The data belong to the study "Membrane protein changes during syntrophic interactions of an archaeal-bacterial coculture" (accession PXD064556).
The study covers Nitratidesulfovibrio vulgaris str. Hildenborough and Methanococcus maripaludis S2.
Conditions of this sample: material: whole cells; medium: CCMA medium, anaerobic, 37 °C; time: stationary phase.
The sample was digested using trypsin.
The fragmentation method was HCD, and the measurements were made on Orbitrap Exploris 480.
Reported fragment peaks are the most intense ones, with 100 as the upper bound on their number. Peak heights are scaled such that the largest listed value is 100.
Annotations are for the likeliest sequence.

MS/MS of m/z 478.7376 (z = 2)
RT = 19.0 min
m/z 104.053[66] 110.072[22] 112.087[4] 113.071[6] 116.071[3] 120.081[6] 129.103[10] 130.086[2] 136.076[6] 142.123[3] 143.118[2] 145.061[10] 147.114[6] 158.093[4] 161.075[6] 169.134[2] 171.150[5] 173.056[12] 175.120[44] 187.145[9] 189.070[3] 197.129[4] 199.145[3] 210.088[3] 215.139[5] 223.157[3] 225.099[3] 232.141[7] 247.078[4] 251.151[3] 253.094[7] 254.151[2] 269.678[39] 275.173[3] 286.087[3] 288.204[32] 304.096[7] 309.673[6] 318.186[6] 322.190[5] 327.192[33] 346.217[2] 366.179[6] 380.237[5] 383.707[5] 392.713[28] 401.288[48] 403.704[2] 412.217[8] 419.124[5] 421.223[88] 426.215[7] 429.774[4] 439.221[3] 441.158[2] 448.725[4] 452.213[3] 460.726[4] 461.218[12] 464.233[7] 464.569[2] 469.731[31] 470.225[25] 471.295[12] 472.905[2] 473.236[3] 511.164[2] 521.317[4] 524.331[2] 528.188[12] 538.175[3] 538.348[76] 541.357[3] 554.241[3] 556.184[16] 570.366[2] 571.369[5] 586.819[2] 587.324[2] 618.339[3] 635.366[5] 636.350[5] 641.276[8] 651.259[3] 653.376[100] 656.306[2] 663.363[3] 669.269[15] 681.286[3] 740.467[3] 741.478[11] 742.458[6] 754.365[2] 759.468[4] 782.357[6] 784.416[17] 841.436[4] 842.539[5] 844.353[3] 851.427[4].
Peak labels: y(5) at 653.376; y(7)++ at 421.223; y(4) at 538.348; M immonium at 104.053; y(3) at 401.288; y(1) at 175.120; y(4)++ at 269.678; y(5)++ at 327.192; y(2) at 288.204; precursor-H2O++ at 469.731; y(6)++ at 392.713; precursor-NH3++ at 470.225; H immonium at 110.072; y(6) at 784.416; b(5) at 556.184; b(6) at 669.269; b(2) at 173.056; a(5) at 528.188; a(2) at 145.061; a(6) at 641.276; y(7)-H2O++ at 412.217; internal DH at 253.094; b(3) at 304.096; internal GM-CO at 161.075; y(5)-H2O++ at 318.186; b(7) at 782.357; internal DHL at 366.179; y(5)-NH3 at 636.350; y(5)-H2O at 635.366; y(6)-H2O++ at 383.707; b(4) at 419.124; y(1)-NH3 at 158.093; R-NH3 immonium at 112.087; y(7) at 841.436; internal MD at 247.078; y(4)-NH3 at 521.317; internal DH-CO at 225.099; internal HL at 251.151; internal GM at 189.070; b(3)-H2O at 286.087; b(5)-H2O at 538.175; b(6)-H2O at 651.259; internal HL-CO at 223.157; internal GMDH at 441.158
Best hit: DGMDHLLR - near certain
Calculated monoisotopic mass: 955.4546 Da | Precursor error: +6.4 ppm | Share of listed intensity explained: 77% | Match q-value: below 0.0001 | From protein: GTPase Era (era, Q72G11) | Residues: 166-173 | Protein's organism: Nitratidesulfovibrio vulgaris | Order not shown by the fragments: none